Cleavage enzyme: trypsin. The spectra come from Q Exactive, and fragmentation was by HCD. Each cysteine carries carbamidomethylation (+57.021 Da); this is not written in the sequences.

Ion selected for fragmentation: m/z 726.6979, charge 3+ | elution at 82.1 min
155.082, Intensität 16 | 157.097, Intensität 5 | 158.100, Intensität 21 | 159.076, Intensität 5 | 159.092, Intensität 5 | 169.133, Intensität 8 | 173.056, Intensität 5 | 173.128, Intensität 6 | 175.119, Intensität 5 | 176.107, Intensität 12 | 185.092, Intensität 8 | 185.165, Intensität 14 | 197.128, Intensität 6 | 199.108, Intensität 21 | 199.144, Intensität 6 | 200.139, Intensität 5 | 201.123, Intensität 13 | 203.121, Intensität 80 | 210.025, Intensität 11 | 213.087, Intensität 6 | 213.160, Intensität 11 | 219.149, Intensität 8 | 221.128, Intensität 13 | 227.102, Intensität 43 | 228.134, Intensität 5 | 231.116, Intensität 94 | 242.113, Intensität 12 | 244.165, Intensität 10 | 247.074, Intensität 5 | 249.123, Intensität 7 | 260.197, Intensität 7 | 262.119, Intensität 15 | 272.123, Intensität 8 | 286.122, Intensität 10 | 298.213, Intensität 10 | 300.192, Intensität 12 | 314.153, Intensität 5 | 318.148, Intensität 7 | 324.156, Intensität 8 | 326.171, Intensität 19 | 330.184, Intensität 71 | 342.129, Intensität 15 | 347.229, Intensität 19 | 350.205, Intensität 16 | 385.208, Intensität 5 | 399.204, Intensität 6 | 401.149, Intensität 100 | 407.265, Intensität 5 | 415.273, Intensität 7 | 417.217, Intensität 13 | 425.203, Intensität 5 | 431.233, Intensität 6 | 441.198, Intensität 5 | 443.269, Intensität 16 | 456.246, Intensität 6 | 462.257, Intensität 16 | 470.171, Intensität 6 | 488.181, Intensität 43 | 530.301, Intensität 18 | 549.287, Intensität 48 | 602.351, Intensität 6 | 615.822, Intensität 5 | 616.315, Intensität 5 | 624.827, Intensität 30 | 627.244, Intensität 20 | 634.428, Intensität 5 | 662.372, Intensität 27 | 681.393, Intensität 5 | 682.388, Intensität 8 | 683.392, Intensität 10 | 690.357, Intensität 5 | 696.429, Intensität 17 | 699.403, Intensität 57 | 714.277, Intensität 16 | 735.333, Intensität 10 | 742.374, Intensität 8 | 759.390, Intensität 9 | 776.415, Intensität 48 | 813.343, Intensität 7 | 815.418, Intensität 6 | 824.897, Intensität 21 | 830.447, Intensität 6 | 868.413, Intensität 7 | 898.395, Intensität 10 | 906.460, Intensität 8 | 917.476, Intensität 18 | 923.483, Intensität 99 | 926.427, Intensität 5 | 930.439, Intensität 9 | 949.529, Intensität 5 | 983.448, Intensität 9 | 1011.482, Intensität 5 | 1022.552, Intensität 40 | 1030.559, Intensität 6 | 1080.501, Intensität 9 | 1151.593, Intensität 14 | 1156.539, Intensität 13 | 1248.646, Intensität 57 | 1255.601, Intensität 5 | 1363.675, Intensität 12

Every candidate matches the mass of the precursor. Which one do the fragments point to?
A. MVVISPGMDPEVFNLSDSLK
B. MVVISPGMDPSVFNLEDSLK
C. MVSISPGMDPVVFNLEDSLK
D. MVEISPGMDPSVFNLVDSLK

Final answer: A, MVVISPGMDPEVFNLSDSLK. Ion matches (b and y): 22 for A, 15 for B, 6 for C and 4 for D.

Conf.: very strong
Fragment assignments: y2 +LK 260.197, y3 +S 347.229, y4 +D 462.257, y5 +S 549.287, y6 +L 662.372, y7 +N 776.415, y8 +F 923.483, y9 +V 1022.552, y10 +E 1151.593, y11 +P 1248.646, y11++ 624.827, y12 +D 1363.675, y15++ +PGM 824.897, y16++ +S 868.413, b2 +MV 231.116, b3 +V 330.184, b4 +I 443.269, b5 +S 530.301, b8 +PGM 815.418, b9 +D 930.439, b11 +PE 1156.539, b12 +V 1255.601, y7-NH3 759.390, y8-NH3 906.460, y11-H2O++ 615.822, y11-NH3++ 616.315, a2 203.121, a4 415.273, int. PG 155.082, int. SP-CO 157.097, int. IS-CO 173.128, int. SP 185.092, int. VI-CO 185.165, int. PE-CO 199.108, int. VV 199.144, int. NL-CO 200.139, int. IS 201.123, int. DP 213.087, int. VI 213.160, int. PE 227.102, int. NL 228.134, int. SPG 242.113, int. MD 247.074, int. FN 262.119, int. PGM 286.122, int. VIS 300.192, int. PEV 326.171, int. DPE 342.129, int. PGMD 401.149, int. DPEV 441.198, int. PGMDPE 627.244
Apparently also in the isolation window: FTPPETFYYLSMPGTLSPK (3+), giving y2 244.165, b2 249.123, y6 602.351, y7 699.403, y8 830.447, y9 917.476, b8 983.448, y10 1030.559